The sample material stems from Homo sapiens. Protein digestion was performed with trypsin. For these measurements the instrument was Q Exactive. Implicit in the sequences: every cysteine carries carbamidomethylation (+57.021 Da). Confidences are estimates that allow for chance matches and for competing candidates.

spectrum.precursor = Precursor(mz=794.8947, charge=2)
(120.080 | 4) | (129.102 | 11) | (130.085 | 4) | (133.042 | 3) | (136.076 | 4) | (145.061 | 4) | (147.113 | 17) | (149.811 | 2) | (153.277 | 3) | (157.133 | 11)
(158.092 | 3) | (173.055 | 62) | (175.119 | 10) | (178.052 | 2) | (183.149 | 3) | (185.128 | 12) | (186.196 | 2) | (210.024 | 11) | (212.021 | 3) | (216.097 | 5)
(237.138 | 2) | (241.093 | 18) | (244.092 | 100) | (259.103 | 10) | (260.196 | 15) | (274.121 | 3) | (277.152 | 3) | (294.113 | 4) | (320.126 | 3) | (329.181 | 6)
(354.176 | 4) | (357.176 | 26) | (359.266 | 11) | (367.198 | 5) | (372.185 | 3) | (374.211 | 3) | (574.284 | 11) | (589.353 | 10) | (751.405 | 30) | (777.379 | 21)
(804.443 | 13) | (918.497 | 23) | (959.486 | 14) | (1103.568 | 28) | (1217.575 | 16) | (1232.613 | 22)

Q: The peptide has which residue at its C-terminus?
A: K, lysine.

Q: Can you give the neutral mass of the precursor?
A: It is 1587.775 Da, since (m/z − 1.00728) × 2 gives that value.

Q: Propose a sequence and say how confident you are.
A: [Carbamyl]-EALENANTNTEVLK
Match confidence: 0.90

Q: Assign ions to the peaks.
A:
129.102 → y1-H2O
130.085 → y1-NH3
145.061 → a1
147.113 → y1
157.133 → internal AL-CO
173.055 → b1
185.128 → internal AL
216.097 → a2
244.092 → b2
260.196 → y2
329.181 → a3
357.176 → b3
359.266 → y3
589.353 → y5
804.443 → y7
918.497 → y8
1103.568 → y10
1232.613 → y11